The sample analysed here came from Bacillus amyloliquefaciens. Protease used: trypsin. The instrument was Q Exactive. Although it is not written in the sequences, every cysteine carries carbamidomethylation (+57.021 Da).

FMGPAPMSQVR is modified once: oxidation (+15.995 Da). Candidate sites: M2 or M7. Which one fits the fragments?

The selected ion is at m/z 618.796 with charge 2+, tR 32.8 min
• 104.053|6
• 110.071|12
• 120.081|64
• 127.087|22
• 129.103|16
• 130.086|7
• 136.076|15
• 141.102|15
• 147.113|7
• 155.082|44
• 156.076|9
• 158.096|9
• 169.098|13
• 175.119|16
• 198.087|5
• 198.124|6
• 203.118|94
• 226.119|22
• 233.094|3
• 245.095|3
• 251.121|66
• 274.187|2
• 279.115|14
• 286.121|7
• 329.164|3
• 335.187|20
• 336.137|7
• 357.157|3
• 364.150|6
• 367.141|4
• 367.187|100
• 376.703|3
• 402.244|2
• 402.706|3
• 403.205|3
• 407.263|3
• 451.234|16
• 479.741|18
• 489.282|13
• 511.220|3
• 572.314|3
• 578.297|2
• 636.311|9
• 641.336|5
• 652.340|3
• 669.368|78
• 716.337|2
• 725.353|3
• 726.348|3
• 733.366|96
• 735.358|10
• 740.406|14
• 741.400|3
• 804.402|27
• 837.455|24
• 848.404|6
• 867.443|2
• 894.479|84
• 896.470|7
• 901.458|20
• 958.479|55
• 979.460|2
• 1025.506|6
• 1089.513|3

The peptide is FMGPAPM[Oxidation]SQVR; the site is M7. y6^2 at 367.187, y6 at 733.366 and y9 at 958.479 will fit M7 but will not fit M2.

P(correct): 99%
Ions assigned:
367.19,y6^2
733.37,y6
894.48,y9-CH4SO
669.37,y6-CH4SO
251.12,a2
120.08,Imm-F
958.48,y9
155.08,internal GP
804.40,y7
837.46,y8-CH4SO
226.12,internal GPA
127.09,internal GP-CO
901.46,y8
335.19,y6-CH4SO^2
479.74,y9^2
451.23,y8^2
175.12,y1
141.10,internal PA-CO
279.12,b2
740.41,y7-CH4SO
169.10,internal PA
489.28,y4
636.31,y5
286.12,internal MGP
336.14,b3
104.05,Imm-M
1089.51,y10
245.10,internal PM[Oxidation]
572.31,y5-CH4SO
357.16,internal MGPA
402.71,y7^2
402.24,y3
716.34,y6-NH3
274.19,y2